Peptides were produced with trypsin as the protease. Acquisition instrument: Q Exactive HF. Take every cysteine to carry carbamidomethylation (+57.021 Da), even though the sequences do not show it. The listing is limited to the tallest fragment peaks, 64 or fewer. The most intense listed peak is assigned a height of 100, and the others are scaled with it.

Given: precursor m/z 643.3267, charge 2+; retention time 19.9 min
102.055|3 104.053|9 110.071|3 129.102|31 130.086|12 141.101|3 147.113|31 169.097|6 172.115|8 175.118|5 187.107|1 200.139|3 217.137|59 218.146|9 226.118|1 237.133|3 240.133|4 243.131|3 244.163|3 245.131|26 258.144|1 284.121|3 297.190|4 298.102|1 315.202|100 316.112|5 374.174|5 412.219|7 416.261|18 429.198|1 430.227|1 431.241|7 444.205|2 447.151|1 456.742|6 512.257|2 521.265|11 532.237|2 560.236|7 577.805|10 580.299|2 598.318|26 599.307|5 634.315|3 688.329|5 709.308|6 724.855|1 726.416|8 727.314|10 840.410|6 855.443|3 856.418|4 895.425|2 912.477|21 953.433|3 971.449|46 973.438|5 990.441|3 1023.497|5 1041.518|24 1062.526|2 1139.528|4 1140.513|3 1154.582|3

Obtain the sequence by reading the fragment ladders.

Precursor at m/z 643.3267 and 2+, hence neutral mass 1284.639 Da.

y ions read from the C-terminal end; the starting point is water plus a proton (19.018):
y1 147.113: +128.095 = K
y2 218.146: +71.033 = A
y3 315.202: +97.056 = P
y4 430.227: +115.025 = D
y6 598.318: +168.091 = a gap (could be A + P, in either order)
y7 726.416: +128.098 = K
y8 855.443: +129.027 = E
y9 912.477: +57.034 = G
y10 1041.518: +129.041 = E
From the last y ion up to MH+: 244.13 = a gap (could be F + P, or L/I + M, in either order)

For the b series, read from the N-terminus and start from a proton (1.007):
b2 245.131: +244.124 = a gap (could be F + P, or L/I + M, in either order)
b3 374.174: +129.043 = E
b 560.236: +186.062 = a gap (could be W, or A + D, or E + G, in either order)
b 688.329: +128.093 = K
b 856.418: +168.089 = a gap (could be A + P, in either order)
b 971.449: +115.031 = D
b 1139.528: +168.079 = a gap (could be A + P, in either order)
Final b -> MH+ less water: 128.11 = K

What the steps support is [244.124 Da]EGEK[168.089 Da]DPAK; they leave the rest open.

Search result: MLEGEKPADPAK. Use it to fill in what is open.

244.124 = ML (calculated 244.125)
168.089 = PA (calculated 168.090)
Peptide mass: 1284.638 Da (calculated).

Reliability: 99%
Interpreted peaks:
102.055  imm E
104.053  imm M
129.102  y1-18
130.086  y1-17
141.101  int. PA-28
147.113  y1
169.097  int. PA
200.139  y2-18
217.137  a2
218.146  y2
240.133  int. EK-18
243.131  int. LE
245.131  b2
258.144  int. EK
284.121  int. PAD
297.190  y3-18
298.102  int. EGE-18
315.202  y3
316.112  int. EGE
374.174  b3
412.219  y4-18
429.198  int. LEGE
430.227  y4
444.205  int. EGEK
456.742  y9^2
512.257  y10-18^2
521.265  y10^2
560.236  b5
577.805  y11^2
598.318  y6
634.315  parent-18^2
688.329  b6
726.416  y7
855.443  y8
856.418  b8
912.477  y9
953.433  b9-18
971.449  b9
1023.497  y10-18
1041.518  y10
1139.528  b11